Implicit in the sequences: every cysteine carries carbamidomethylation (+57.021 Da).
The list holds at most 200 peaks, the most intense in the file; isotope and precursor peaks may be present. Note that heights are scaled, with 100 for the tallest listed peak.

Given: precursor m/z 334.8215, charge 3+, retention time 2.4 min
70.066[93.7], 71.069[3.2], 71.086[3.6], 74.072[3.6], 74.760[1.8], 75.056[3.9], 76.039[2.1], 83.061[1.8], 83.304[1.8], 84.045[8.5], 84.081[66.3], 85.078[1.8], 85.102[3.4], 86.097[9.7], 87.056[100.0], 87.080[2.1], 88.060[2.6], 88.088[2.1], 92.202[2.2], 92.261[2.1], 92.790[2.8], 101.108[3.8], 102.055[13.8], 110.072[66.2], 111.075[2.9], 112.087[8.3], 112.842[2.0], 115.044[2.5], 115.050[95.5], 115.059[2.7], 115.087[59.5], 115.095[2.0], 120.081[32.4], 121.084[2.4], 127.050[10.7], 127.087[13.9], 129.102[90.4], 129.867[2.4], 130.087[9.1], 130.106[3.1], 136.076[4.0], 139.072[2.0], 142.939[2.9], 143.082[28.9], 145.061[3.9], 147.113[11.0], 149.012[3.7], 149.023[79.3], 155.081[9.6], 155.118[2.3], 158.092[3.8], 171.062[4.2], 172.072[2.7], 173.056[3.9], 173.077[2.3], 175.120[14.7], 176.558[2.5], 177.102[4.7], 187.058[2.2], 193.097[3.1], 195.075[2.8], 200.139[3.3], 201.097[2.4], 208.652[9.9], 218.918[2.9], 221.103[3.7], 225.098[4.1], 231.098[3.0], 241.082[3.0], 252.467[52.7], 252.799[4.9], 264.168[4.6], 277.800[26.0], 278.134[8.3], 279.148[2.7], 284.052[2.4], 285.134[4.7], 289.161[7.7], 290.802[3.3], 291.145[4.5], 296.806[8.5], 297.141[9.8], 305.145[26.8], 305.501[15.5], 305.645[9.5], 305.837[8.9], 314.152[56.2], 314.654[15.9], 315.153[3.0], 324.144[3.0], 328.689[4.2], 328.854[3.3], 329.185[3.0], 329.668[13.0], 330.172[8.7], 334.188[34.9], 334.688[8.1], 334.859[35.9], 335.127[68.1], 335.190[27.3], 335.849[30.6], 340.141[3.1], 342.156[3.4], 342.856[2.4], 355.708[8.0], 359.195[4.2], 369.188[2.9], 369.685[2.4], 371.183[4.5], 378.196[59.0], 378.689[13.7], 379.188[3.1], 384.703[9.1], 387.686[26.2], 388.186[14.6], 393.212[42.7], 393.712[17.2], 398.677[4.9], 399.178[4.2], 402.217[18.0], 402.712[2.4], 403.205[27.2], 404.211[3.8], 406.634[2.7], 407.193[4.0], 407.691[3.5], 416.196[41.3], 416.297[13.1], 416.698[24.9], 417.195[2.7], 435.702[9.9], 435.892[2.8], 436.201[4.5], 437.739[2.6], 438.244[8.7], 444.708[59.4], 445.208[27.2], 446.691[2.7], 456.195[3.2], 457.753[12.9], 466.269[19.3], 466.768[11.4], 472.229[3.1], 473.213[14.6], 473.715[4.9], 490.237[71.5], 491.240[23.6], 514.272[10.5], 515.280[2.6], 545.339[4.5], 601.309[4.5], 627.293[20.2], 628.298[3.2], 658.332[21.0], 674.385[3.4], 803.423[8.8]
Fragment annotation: 175.120: y1 +R | 289.161: y2 +N | 403.205: y4 +GG | 490.237: y5 +S | 627.293: y6 +H | 314.152: y6++ | 387.686: y7++ +F | 416.196: y8++ +G | 277.800: y8+++ | 444.708: y9++ +G | 296.806: y9+++ | 115.050: b2 +GG | 172.072: b3 +G | 158.092: y1-NH3 | 472.229: y5-H2O | 305.145: y6-H2O++ | 407.193: y8-H2O++ | 435.702: y9-H2O++ | 87.056: a2 | 342.156: int GFH | 399.178: int GGFH | 110.072: immonium H | 112.087: immonium R-NH3 | 120.081: immonium F | 88.060: a2 13C | 111.075: immonium H 13C | 121.084: immonium F 13C | 278.134: y8+++ 13C | 305.645: y6-H2O++ 13C | 314.654: y6++ 13C | 315.153: y6++ 13C2 | 388.186: y7++ 13C | 404.211: y4 13C | 416.698: y8++ 13C | 436.201: y9-H2O++ 13C | 445.208: y9++ 13C | 491.240: y5 13C | 628.298: y6 13C
Match: GGGGFHSGGNR
Certainty: near certain
Modified residues: none
Molecular formula: C40H59N17O14
Monoisotopic mass: 1001.4427 Da
Precursor error: -0.1 ppm
Bonds covered: 8 of 10
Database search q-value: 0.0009
Source protein: rRNA 2'-O-methyltransferase fibrillarin (FBL, P22087)
Protein's organism: Homo sapiens
Observed mass: 1001.443 Da

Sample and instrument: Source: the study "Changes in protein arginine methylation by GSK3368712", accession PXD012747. Sample source (organism): Homo sapiens. Cleaved with trypsin. These are HCD spectra.